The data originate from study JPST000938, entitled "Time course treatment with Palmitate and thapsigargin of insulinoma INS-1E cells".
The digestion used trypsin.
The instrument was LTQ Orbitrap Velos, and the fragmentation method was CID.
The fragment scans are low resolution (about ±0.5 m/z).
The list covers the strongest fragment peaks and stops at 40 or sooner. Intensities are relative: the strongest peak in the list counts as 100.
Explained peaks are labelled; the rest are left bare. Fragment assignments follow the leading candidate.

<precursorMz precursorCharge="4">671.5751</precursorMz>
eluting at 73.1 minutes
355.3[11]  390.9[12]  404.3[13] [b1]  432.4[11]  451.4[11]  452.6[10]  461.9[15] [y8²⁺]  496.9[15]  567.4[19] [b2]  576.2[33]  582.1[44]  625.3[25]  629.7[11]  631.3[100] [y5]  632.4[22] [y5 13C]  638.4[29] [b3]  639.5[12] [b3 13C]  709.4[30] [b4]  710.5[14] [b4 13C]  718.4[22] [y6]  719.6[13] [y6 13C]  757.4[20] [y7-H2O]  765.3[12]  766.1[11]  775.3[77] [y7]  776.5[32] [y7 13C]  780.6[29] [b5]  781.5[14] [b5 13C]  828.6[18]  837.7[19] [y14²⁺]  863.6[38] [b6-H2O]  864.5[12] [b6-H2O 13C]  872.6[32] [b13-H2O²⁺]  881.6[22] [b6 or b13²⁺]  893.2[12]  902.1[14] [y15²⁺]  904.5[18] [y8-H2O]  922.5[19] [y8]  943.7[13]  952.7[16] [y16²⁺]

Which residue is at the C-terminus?
Arginine (R)

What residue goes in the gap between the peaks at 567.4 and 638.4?
Peak-to-peak difference 71.0; matches alanine (A), residue mass 71.0.

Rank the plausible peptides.
(itraq8)-VYAAATEDM(ox)DC(cam)LTFGSPVLM(ox)R 0.99

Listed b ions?
b1, b2, b3, b4 and b5.

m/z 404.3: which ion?
m/z 404.3 = b1; the first residue (V), charge 1+.

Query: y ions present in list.
y5, y6, y7, y8, y14, y15 and y16.